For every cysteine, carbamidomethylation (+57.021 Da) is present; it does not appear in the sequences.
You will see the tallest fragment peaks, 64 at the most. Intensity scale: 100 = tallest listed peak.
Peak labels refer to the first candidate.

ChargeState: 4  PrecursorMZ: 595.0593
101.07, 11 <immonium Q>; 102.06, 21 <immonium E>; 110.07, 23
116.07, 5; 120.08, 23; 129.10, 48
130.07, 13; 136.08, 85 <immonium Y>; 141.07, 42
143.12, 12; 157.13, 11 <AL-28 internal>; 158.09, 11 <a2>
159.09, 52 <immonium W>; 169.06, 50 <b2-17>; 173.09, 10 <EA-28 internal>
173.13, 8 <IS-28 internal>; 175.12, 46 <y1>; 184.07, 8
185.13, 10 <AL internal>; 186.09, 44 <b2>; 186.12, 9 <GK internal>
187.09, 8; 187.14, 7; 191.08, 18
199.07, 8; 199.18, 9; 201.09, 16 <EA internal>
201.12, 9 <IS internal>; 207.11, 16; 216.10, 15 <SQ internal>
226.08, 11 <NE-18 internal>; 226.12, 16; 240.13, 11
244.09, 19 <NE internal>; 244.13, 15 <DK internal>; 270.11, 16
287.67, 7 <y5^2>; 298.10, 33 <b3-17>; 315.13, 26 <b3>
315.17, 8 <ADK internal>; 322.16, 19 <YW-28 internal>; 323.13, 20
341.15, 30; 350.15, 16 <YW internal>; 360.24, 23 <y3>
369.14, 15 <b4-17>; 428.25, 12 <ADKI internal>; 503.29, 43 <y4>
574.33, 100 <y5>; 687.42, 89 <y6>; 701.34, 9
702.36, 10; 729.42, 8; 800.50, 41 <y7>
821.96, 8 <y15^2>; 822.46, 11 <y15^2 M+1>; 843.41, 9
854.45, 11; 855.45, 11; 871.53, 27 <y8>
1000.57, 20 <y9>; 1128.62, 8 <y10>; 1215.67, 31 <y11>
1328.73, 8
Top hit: ANEAYWADKISQEALLAE(+14.02)GKR [good]
Share of listed intensity explained: 71%
Observed mass: 2376.208 Da

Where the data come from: Sample source (organism): Neurospora crassa. Proteolytic enzyme: trypsin. Instrument used: Q Exactive.